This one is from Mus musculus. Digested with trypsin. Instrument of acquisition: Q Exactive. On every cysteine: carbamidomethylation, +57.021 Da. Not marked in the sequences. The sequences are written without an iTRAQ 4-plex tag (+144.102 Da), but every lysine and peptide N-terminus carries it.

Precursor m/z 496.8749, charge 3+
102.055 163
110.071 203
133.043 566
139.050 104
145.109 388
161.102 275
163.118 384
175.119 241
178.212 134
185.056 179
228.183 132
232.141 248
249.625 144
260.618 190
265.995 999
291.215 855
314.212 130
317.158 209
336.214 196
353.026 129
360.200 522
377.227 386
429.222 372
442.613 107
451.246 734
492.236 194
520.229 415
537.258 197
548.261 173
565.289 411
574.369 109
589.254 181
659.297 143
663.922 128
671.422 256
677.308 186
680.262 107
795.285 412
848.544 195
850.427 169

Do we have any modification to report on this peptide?
No.

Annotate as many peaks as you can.
291.215 (y1) | 451.246 (y2) | 565.289 (y3) | 232.141 (b1) | 360.200 (b2) | 520.229 (b3) | 680.262 (b4) | 795.285 (b5) | 548.261 (y3-17) | 677.308 (y4-17) | 492.236 (a3) | 102.055 (E immonium) | 133.043 (C(cam) immonium) | 145.109 (whole tag)

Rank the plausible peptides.
SQCCDENCK
Confidence: confident